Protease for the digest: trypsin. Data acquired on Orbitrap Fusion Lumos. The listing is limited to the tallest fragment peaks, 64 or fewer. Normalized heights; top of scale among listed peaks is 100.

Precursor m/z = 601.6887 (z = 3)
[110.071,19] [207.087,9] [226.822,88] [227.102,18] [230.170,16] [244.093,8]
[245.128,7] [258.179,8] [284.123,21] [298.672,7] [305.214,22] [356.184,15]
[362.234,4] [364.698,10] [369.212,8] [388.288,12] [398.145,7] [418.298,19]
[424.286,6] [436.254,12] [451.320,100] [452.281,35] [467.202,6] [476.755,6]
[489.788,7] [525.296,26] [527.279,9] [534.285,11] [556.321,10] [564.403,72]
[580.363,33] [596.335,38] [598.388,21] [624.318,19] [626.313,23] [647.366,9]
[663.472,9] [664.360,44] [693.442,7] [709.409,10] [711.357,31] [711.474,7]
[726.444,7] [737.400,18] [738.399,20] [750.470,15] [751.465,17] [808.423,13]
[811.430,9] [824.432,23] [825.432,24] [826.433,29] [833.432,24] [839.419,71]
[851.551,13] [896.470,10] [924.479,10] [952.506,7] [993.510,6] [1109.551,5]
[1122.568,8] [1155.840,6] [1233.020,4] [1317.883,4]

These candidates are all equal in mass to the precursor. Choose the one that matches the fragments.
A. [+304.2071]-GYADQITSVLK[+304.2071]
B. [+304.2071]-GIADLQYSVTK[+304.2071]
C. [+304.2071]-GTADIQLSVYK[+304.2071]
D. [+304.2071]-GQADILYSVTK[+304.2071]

Final answer: A, [+304.2071]-GYADQITSVLK[+304.2071].

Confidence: confident
Marked peaks:
m/z 305.214: whole tag
m/z 362.234: b1
m/z 451.320: y1
m/z 525.296: b2
m/z 564.403: y2
m/z 596.335: b3
m/z 663.472: y3
m/z 711.357: b4
m/z 811.430: a5
m/z 839.419: b5
m/z 851.551: y5
m/z 952.506: b6
m/z 1122.568: b8-H2O